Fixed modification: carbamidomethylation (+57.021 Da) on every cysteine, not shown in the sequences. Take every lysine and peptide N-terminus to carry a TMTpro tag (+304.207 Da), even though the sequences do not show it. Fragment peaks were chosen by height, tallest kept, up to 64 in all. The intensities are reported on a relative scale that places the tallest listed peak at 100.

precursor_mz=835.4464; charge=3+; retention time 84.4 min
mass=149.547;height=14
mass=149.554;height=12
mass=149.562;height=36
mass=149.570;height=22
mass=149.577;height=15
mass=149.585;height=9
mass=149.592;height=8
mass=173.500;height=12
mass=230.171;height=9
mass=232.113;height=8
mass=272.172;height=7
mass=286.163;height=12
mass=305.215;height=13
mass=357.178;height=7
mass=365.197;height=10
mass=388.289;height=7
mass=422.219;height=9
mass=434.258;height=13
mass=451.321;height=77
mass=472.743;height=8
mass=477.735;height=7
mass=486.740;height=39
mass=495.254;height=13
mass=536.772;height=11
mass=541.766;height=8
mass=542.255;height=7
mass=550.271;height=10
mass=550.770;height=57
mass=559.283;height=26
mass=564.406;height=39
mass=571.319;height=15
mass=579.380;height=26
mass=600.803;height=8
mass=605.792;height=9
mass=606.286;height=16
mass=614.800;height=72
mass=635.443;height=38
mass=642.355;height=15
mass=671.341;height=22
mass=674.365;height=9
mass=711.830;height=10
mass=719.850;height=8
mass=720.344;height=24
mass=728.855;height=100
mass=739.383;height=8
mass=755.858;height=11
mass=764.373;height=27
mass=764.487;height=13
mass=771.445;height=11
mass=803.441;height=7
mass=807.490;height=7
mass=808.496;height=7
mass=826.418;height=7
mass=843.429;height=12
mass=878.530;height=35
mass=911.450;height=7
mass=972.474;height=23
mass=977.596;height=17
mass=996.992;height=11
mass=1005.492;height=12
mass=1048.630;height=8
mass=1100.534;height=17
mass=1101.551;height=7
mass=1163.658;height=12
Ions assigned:
* 451.321 = y1
* 564.406 = y2
* 635.443 = y3
* 764.487 = y4
* 878.530 = y5
* 977.596 = y6
* 1048.630 = y7
* 1163.658 = y8
* 434.258 = b1
* 571.319 = b2
* 286.163 = b2^2
* 642.355 = b3
* 365.197 = b4^2
* 843.429 = b5
* 422.219 = b5^2
* 972.474 = b6
* 486.740 = b6^2
* 1100.534 = b7
* 550.770 = b7^2
* 614.800 = b8^2
* 671.341 = b9^2
* 728.855 = b10^2
* 764.373 = b11^2
* 477.735 = b6-H2O^2
* 541.766 = b7-H2O^2
* 542.255 = b7-NH3^2
* 605.792 = b8-H2O^2
* 606.286 = b8-NH3^2
* 719.850 = b10-H2O^2
* 720.344 = b10-NH3^2
* 755.858 = b11-NH3^2
* 357.178 = internal-QLD
* 305.215 = tag ion
Possible peptides:
1) EHASNEQQLDAVNEAIK [0.99]
Mods: only the fixed ones
Monoisotopic mass: 2503.3164 Da
Matched intensity: 69%
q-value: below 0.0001
Protein's organism: Mus musculus
Stretches of unproven order: none

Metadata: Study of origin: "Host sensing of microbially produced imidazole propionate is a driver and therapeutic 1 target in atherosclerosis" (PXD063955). Species of origin: Mus musculus. Proteins were proteolysed with trypsin. Mass spectrometer: Orbitrap Fusion. Fragmentation method: HCD.